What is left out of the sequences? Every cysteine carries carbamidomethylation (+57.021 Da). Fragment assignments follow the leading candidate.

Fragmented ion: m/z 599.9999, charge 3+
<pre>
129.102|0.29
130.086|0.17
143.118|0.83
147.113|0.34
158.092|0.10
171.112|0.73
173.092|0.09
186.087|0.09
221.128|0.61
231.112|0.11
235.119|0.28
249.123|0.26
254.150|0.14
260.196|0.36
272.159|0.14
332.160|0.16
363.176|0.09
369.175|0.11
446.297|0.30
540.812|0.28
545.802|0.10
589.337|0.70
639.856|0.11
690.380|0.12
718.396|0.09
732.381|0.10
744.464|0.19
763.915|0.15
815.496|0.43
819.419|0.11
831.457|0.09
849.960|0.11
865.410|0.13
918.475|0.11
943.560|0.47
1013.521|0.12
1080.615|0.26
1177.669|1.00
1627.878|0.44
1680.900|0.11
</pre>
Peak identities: 147.11: y1 +K | 260.20: y2 +L | 446.30: y4 +SV | 744.46: y7 +NAI | 815.50: y8 +A | 943.56: y9 +Q | 1080.62: y10 +H | 540.81: y10^2+ | 1177.67: y11 +P | 589.34: y11^2+ | 639.86: y12^2+ +T | 690.38: y13^2+ +T | 763.92: y14^2+ +F | 1627.88: y15 +T | 849.96: y16^2+ +A | 171.11: b2 +VA | 272.16: b3 +T | 129.10: y1-H2O | 130.09: y1-NH3 | 1680.90: y16-H2O | 254.15: b3-H2O | 143.12: a2 | 158.09: int. AN-CO | 173.09: int. AT | 186.09: int. AN | 221.13: int. TF-CO | 231.11: int. TF-H2O | 235.12: int. PH | 249.12: int. TF | 363.18: int. PHQ
Suggested sequence: VATFTTPHQANAISVLK
Match probability: 99%
Theoretical neutral mass: 1796.9785 Da
Precursor error: -0.3 ppm
Share of listed intensity explained: 89%
Protein's organism: Sordaria macrospora
Measured neutral mass: 1796.978 Da
Peptide ends: one end was not made by the enzyme

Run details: The sample material stems from Sordaria macrospora. Peptides were generated by digestion with trypsin.